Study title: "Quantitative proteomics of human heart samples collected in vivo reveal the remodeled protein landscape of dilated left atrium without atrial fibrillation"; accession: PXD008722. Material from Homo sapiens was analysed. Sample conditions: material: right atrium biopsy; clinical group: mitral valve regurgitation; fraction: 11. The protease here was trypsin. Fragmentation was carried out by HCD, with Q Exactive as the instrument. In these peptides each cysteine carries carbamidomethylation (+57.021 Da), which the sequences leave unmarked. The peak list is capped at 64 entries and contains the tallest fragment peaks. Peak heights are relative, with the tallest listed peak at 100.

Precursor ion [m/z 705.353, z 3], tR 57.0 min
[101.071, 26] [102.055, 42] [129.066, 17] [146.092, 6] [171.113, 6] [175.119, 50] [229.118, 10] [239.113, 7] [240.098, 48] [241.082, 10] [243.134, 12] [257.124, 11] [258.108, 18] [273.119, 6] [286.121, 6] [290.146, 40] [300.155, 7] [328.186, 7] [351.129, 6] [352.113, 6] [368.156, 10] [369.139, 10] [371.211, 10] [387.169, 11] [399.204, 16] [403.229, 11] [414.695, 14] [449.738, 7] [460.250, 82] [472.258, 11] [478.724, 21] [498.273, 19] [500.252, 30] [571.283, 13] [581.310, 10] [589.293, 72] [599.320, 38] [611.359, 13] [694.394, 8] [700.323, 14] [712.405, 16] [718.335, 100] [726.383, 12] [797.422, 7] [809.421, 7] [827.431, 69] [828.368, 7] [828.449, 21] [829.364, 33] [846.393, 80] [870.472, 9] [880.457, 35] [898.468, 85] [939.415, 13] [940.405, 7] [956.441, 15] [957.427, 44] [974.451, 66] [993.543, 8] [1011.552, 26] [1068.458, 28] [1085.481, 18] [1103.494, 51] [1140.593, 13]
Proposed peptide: TPMGIVLDALEQQEEGIN(deam)R
Estimated confidence: almost certain, 99%
PTMs: deamidation on N18; Molecular formula: C89H148N24O33S; Calculated monoisotopic mass: 2113.0361 Da; Backbone bonds with an ion: 15 of 18; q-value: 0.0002; From protein: PRA1 family protein 3 (ARL6IP5, O75915); Location: 160-178; Organism: Homo sapiens; Precursor neutral mass: 2113.037 Da
Fragment assignments:
mz,ion
101.071,immonium Q
102.055,immonium E
171.113,a2+
175.119,y1+
229.118,int LD
240.098,int EQ-H2O
243.134,int LE
257.124,int QQ
258.108,int EQ
273.119,y2-NH3+
286.121,int PMG
290.146,y2+
300.155,int LDA
328.186,int VLD
387.169,b4+
399.204,int PMGI
403.229,y3+
414.695,y7-H2O++
460.250,y4+
472.258,a5+
478.724,y8-H2O++
498.273,int PMGIV
500.252,b5+
571.283,y5-H2O+
581.310,b6-H2O+
589.293,y5+
599.320,b6+
611.359,int PMGIVL
694.394,b7-H2O+
700.323,y6-H2O+
712.405,b7+
718.335,y6+
809.421,b8-H2O+
827.431,b8+
829.364,y7-NH3+
846.393,y7+
870.472,a9+
880.457,b9-H2O+
898.468,b9+
956.441,y8-H2O+
957.427,y8-NH3+
974.451,y8+
993.543,b10-H2O+
1011.552,b10+
1085.481,y9-H2O+
1103.494,y9+
1140.593,b11+